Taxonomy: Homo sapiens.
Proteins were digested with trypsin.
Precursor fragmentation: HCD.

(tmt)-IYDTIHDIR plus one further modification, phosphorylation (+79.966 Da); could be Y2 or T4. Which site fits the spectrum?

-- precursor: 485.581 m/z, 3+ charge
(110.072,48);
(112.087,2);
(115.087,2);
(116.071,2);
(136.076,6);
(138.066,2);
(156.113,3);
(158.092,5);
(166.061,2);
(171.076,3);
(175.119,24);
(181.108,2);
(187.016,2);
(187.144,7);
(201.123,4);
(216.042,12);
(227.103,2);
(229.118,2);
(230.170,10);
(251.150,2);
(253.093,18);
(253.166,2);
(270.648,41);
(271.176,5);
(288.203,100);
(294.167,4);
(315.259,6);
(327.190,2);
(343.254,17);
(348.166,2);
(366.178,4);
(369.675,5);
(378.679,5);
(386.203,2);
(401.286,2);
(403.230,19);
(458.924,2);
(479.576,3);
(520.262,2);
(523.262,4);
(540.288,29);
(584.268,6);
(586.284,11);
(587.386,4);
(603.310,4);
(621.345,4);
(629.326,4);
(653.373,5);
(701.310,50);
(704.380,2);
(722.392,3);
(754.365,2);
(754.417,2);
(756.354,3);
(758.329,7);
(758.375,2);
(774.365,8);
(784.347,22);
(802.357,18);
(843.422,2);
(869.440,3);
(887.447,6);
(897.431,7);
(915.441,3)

Y2 bears the modification, and the peptide is (tmt)-IY(ph)DTIHDIR. A fit to b2 at 586.284, b3 at 701.310 and y7 at 869.440 is obtained with Y2 and not with T4.

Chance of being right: 0.99
Fragment annotation: {"110.072": "imm. H", "112.087": "imm. R-NH3", "136.076": "imm. Y", "158.092": "y1-NH3", "175.119": "y1", "201.123": "DI-CO internal", "216.042": "imm. Y(ph)", "229.118": "DI internal", "230.170": "whole tag", "251.150": "IH internal", "253.093": "HD internal", "270.648": "y4^2+", "271.176": "y2-NH3", "288.203": "y2", "315.259": "a1", "327.190": "y5^2+", "343.254": "b1", "366.178": "IHD internal", "386.203": "y3-NH3", "403.230": "y3", "479.576": "precursor-H2O^3+", "523.262": "y4-NH3", "540.288": "y4", "584.268": "b7^2+", "586.284": "b2", "653.373": "y5", "701.310": "b3", "754.417": "y6", "774.365": "a4", "784.347": "b4-H2O", "802.357": "b4", "869.440": "y7", "887.447": "a5", "897.431": "b5-H2O", "915.441": "b5"}